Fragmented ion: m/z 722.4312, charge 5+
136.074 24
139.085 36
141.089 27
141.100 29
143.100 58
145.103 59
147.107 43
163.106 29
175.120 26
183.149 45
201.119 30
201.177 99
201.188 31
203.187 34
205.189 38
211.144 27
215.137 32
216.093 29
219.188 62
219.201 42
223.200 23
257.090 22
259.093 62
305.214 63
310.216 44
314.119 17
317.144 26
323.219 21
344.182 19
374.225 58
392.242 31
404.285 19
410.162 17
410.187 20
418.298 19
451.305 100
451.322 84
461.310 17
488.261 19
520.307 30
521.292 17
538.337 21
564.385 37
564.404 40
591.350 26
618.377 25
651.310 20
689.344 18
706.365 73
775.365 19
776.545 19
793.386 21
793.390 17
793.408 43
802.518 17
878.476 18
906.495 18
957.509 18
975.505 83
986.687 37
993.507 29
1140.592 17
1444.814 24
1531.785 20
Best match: [iTRAQ8plex]-SQADSLSLQSQTIELVNAK[iTRAQ8plex]PIVLIK[iTRAQ8plex]
Confidence in the match: 90%
Alternatives: none close
Modified residues: an iTRAQ 8-plex tag on the N-terminus, an iTRAQ 8-plex tag on K19 and an iTRAQ 8-plex tag on K25
Formula: C140[13C]21H279N40[15N]3O48
Monoisotopic mass: 3607.1328 Da
Error: -3.7 ppm
Bond coverage: 11 of 24
Precursor neutral mass: 3607.120 Da
Assignments:
136.074 24 = ?
139.085 36 = ?
141.089 27 = ?
141.100 29 = ?
143.100 58 = ?
145.103 59 = ?
147.107 43 = ?
163.106 29 = ?
175.120 26 = ?
183.149 45 = ?
201.119 30 = ?
201.177 99 = ?
201.188 31 = ?
203.187 34 = ?
205.189 38 = ?
211.144 27 = ?
215.137 32 = ?
216.093 29 = ?
219.188 62 = ?
219.201 42 = ?
223.200 23 = ?
257.090 22 = ?
259.093 62 = ?
305.214 63 = cleaved tag
310.216 44 = ?
314.119 17 = ?
317.144 26 = int. SQT
323.219 21 = ?
344.182 19 = int. TIE
374.225 58 = ?
392.242 31 = b1
404.285 19 = ?
410.162 17 = ?
410.187 20 = ?
418.298 19 = ?
451.305 100 = ?
451.322 84 = y1
461.310 17 = ?
488.261 19 = ?
520.307 30 = b2
521.292 17 = ?
538.337 21 = ?
564.385 37 = ?
564.404 40 = y2
591.350 26 = b3
618.377 25 = ?
651.310 20 = ?
689.344 18 = b4-NH3
706.365 73 = b4
775.365 19 = ?
776.545 19 = y4
793.386 21 = ?
793.390 17 = ?
793.408 43 = b5
802.518 17 = ?
878.476 18 = ?
906.495 18 = b6
957.509 18 = ?
975.505 83 = b7-H2O
986.687 37 = y6
993.507 29 = b7
1140.592 17 = ?
1444.814 24 = ?
1531.785 20 = ?

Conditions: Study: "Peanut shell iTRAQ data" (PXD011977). The sample was taken from Arachis hypogaea. Recorded for this sample: run type: fraction series; material: shell; extract: high-pH reversed-phase peptide fraction; itraq channels: mixed treatment conditions. The digesting enzyme was trypsin. Note that the instrument was TripleTOF 5600.